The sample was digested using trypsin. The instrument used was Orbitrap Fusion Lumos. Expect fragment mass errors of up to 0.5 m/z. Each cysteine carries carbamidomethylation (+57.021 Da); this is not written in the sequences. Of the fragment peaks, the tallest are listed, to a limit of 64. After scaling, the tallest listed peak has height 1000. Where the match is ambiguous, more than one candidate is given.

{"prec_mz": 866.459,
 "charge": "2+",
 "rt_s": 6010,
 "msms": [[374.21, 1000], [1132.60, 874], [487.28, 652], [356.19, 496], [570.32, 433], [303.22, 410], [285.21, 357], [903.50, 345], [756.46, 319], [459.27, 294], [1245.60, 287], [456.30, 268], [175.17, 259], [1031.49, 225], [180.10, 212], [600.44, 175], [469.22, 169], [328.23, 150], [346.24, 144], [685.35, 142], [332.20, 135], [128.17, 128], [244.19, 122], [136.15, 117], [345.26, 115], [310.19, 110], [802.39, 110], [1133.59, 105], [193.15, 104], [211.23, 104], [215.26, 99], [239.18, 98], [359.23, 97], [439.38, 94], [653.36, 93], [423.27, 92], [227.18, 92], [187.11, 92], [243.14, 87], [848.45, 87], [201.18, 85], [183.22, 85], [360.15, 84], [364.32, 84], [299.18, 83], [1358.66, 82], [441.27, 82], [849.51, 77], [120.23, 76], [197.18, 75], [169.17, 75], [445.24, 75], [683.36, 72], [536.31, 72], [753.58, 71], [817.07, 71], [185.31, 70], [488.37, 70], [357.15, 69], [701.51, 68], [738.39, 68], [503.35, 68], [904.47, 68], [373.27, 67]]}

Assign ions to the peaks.
175.17 is y1, 359.23 is y3, 456.30 is y4, 570.32 is y5, 685.35 is y6, 756.46 is y7, 903.50 is y8, 1031.49 is y9, 1132.60 is y10, 1245.60 is y11, 1358.66 is y12, 303.22 is b2, 374.21 is b3, 487.28 is b4, 600.44 is b5, 701.51 is b6, 439.38 is y4-NH3, 738.39 is y7-H2O, 285.21 is b2-H2O, 356.19 is b3-H2O, 469.22 is b4-H2O, 683.36 is b6-H2O, 128.17 is a1, 346.24 is a3, 459.27 is a4, 120.23 is F immonium, 488.37 is b4 isotope, 904.47 is y8 isotope, 1133.59 is y10 isotope

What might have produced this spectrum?
[+42.0106]-LM[+15.9949]ALITQFADNPALR
Reliability: good, 85%